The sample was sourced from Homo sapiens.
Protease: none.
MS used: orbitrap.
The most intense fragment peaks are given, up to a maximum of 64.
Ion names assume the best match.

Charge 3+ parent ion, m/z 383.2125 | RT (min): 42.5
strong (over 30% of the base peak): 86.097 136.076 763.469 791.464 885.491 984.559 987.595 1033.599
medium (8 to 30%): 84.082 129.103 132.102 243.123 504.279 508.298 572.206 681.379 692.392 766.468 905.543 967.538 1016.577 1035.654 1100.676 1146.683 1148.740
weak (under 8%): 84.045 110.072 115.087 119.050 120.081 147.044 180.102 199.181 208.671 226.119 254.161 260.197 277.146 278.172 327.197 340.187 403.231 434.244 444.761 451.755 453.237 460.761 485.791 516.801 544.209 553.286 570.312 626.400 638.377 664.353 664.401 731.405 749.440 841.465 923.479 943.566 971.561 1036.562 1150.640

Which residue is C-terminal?
That is valine (V).

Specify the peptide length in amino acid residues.
9 residues in total.

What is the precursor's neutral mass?
Computed: 1146.616 Da. Method: (m/z − 1.00728) × 3.

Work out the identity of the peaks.
403.231 is y3+ +ERV, 504.279 is y4+ +T, 731.405 is y6+ +NL, 984.559 is y8+ +PR, 967.538 is y8-NH3+, 84.045 is Imm-E-H2O, 86.097 is Imm-L/I, 136.076 is Imm-Y

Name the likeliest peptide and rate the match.
YPRNLTERV - probable